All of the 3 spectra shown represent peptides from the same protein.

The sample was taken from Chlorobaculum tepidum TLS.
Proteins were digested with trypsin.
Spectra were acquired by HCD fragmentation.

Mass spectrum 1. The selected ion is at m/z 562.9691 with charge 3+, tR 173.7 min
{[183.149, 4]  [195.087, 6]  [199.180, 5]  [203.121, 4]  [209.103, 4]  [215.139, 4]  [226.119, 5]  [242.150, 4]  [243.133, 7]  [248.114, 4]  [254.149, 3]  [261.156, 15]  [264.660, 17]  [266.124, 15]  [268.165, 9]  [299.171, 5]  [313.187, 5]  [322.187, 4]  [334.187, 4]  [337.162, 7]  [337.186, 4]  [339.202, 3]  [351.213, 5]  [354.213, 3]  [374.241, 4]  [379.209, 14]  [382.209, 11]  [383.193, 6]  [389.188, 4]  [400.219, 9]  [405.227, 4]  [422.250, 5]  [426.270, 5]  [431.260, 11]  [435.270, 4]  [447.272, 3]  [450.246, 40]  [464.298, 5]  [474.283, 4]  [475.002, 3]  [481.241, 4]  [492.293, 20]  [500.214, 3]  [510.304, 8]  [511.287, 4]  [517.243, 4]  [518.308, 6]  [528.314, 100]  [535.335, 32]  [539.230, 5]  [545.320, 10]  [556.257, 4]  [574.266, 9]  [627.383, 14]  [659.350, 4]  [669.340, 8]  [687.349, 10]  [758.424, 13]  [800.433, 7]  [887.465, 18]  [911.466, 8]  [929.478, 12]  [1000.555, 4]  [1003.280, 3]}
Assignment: MGSIQGLIEMVPGLNK
Chance of being right: 0.99
Identified fragments:
528.31  y5
887.47  y8
264.66  y5++
261.16  y2
627.38  y6
758.42  y7
929.48  b9
382.21  int(PGLN)
431.26  y4
687.35  b7
574.27  b6
268.17  int(PGL)
669.34  b7-H2O
911.47  b9-H2O
800.43  b8
243.13  int(IE)
299.17  int(IQG)
556.26  b6-H2O
511.29  y5-NH3
374.24  y3
215.14  int(IE-CO)
659.35  a7
517.24  b5
242.15  int(IQ)
389.19  b4
1000.56  y9
254.15  int(VPG)
500.21  b5-NH3

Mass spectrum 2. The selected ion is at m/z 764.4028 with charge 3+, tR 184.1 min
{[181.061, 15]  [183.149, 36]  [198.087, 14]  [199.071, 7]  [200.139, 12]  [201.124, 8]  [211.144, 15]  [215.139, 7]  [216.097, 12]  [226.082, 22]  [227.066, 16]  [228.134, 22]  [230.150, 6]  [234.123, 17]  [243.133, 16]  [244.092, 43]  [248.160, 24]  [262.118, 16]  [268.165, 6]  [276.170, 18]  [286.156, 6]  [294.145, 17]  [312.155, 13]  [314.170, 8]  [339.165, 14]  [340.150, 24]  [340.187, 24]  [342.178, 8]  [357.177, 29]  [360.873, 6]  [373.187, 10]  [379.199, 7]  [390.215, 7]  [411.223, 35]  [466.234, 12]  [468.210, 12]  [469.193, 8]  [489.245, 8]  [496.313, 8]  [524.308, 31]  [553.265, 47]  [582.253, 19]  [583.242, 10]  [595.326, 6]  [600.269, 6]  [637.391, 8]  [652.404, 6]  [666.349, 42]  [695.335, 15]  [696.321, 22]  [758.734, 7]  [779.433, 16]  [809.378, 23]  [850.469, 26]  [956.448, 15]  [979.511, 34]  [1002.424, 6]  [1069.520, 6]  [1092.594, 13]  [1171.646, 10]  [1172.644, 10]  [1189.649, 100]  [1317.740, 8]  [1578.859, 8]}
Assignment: QDLENINFKPIEAIISSMTK
Chance of being right: 0.99
Identified fragments:
1189.65  y11
553.27  y5
244.09  b2
666.35  y6
183.15  int(PI-CO)
411.22  int(PIEA)
979.51  y9
524.31  int(PIEAI)
357.18  b3
850.47  y8
340.15  b3-NH3
340.19  int(PIE)
248.16  y2
809.38  b7-H2O
226.08  b2-H2O
228.13  int(NI)
696.32  b6-NH3
582.25  b5-H2O
276.17  int(FK)
234.12  int(NF-CO)
262.12  int(NF)
227.07  b2-NH3
243.13  int(LE)
779.43  y7
956.45  b8-H2O
695.34  b6-H2O
211.14  int(PI)
339.17  b3-H2O
1092.59  y10
216.10  a2
468.21  b4-H2O
200.14  int(NI-CO)
466.23  y4
1172.64  y11-H2O 13C
1171.65  y11-H2O
583.24  b5-NH3
201.12  int(IS)
637.39  int(PIEAII)
1317.74  y12
489.25  int(NINF)
1578.86  y14
314.17  int(IEA)
469.19  b4-NH3
342.18  int(NIN)
390.22  y7++
215.14  int(LE-CO)
379.20  y3
758.73  prec-NH3+++
230.15  y2-H2O
595.33  y11++

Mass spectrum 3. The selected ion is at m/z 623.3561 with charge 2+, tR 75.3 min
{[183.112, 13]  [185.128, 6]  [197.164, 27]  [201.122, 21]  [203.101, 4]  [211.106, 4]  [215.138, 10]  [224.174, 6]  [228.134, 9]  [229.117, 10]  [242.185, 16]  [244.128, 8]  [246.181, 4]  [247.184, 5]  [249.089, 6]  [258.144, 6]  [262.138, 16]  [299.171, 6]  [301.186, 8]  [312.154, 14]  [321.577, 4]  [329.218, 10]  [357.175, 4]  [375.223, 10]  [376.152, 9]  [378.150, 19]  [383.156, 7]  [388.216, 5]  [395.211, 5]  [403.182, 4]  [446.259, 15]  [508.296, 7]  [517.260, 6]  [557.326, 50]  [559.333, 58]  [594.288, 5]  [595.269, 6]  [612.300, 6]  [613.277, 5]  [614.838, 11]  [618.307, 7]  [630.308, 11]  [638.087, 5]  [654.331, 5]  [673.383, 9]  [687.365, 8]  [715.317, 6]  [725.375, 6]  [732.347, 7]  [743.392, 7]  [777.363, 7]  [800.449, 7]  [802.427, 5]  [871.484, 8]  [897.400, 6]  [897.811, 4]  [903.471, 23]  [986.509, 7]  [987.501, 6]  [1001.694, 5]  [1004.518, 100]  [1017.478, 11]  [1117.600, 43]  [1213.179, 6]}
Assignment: KITTENLALDK
Chance of being right: 0.99
Identified fragments:
1004.52  y9
1117.60  y10
903.47  y8
242.19  b2
262.14  y2
446.26  y4
614.84  prec-NH3++
375.22  y3
673.38  y6
244.13  y2-H2O
687.37  b6
871.48  b8
800.45  b7
986.51  y9-H2O
987.50  y9-NH3
224.17  b2-H2O
299.17  int(NLA)
802.43  y7
357.18  int(ENL)

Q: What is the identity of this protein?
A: Signal recognition particle protein (ffh, Q8KD87).

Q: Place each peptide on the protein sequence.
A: MGSIQGLIEMVPGLNK (342-357), QDLENINFKPIEAIISSMTK (362-381), KITTENLALDK (435-445).

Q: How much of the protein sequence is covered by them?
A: Residue count: 47 covered of 449 total (10%).